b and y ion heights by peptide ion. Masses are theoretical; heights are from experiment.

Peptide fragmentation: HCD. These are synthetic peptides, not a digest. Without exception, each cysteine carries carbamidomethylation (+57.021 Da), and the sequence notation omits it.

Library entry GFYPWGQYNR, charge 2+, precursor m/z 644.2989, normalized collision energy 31
175.119;94 [y1]
205.097;86 [b2]
289.162;16 [y2]
368.160;23 [b3]
412.196;16 [y6++]
452.225;66 [y3]
460.722;598 [y7++]
542.254;112 [y8++]
580.284;48 [y4]
637.305;462 [y5]
823.385;374 [y6]
920.437;999 [y7]
1083.501;70 [y8]

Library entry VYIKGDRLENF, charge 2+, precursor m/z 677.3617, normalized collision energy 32
166.086;255 [y1]
263.139;629 [b2]
280.129;41 [y2]
489.754;268 [y8++]
537.801;38 [b9++]
546.296;149 [y9++]
594.822;44 [b10++]
627.828;150 [y10++]
678.357;93 [y5]
793.384;88 [y6]
850.405;999 [y7]
978.500;901 [y8]
1074.594;93 [b9]
1091.584;538 [y9]
1254.648;70 [y10]

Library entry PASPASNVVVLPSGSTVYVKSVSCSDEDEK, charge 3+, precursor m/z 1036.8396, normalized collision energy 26
147.113;56 [y1]
169.097;289 [b2]
256.129;794 [b3]
276.155;326 [y2]
391.182;44 [y3]
424.219;138 [b5]
511.251;172 [b6]
520.225;176 [y4]
625.294;148 [b7]
642.275;61 [y11++]
691.809;51 [y12++]
724.362;561 [b8]
773.341;70 [y13++]
823.431;341 [b9]
882.315;56 [y7]
922.499;495 [b10]
969.347;287 [y8]
1035.583;523 [b11]
1068.415;145 [y9]
1094.010;813 [y20++]
1143.544;660 [y21++]
1155.447;513 [y10]
1193.078;999 [y22++]
1242.612;259 [y23++]
1283.542;353 [y11]
1299.634;135 [y24++]
1343.150;132 [y25++]
1382.610;80 [y12]
1427.195;283 [y27++]
1545.674;215 [y13]

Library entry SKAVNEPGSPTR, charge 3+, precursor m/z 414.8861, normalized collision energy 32
175.119;241 [y1]
187.113;115 [y3++]
216.134;154 [b2]
276.167;82 [y2]
287.171;54 [b3]
307.666;783 [y6++]
373.219;849 [y3]
386.240;119 [b4]
460.251;356 [y4]
500.283;180 [b5]
517.273;942 [y5]
614.326;999 [y6]
629.325;270 [b6]
783.400;80 [b8]

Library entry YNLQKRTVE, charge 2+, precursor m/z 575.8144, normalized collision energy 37
148.060;436 [y1]
278.114;999 [b2]
494.283;452 [y8++]
504.278;363 [y4]
632.373;764 [y5]
760.431;997 [y6]
873.515;910 [y7]
987.558;405 [y8]

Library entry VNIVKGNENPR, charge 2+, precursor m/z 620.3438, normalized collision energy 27
175.119;20 [y1]
214.119;671 [b2]
272.172;89 [y2]
327.203;818 [b3]
386.215;121 [y3]
407.712;162 [y7++]
426.271;216 [b4]
457.246;189 [y8++]
513.788;299 [y9++]
515.257;32 [y4]
554.366;16 [b5]
570.810;312 [y10++]
629.300;89 [y5]
686.322;999 [y6]
725.430;11 [b7]
814.417;812 [y7]
854.473;46 [b8]
913.485;460 [y8]
968.516;32 [b9]
1026.569;115 [y9]
1140.612;14 [y10]

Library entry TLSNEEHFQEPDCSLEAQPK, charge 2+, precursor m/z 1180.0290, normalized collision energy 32
147.113;101 [y1]
215.139;57 [b2]
244.166;999 [y2]
372.224;80 [y3]
443.261;177 [y4]
545.257;42 [b5]
572.304;89 [y5]
674.299;57 [b6]
794.323;75 [b13++]
811.358;223 [b7]
843.383;119 [y14++]
932.451;113 [y8]
958.427;247 [b8]
1072.963;66 [y18++]
1086.485;205 [b9]
1144.530;407 [y10]
1215.528;448 [b10]
1273.573;145 [y11]
1401.631;109 [y12]
1427.607;96 [b12]
1548.700;105 [y13]
1685.759;46 [y14]
1987.834;55 [b17]

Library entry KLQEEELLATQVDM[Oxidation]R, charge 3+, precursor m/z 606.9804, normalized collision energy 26
175.119;38 [y1]
242.186;19 [b2]
268.628;14 [y4++]
322.154;294 [y2]
332.658;63 [y5++]
370.245;31 [b3]
379.190;56 [b6++]
383.182;261 [y6++]
418.700;73 [y7++]
435.732;117 [b7++]
437.181;333 [y3]
475.242;34 [y8++]
492.274;189 [b8++]
499.287;25 [b4]
527.793;118 [b9++]
536.250;613 [y4]
578.316;130 [b10++]
596.306;7 [y10++]
628.330;50 [b5]
642.346;10 [b11++]
664.308;436 [y5]
691.880;25 [b12++]
757.373;383 [b6]
765.356;567 [y6]
836.393;422 [y7]
870.457;999 [b7]
949.477;60 [y8]
983.541;453 [b8]
1054.578;269 [b9]
1062.561;5 [y9]
1155.626;37 [b10]
1283.684;18 [b11]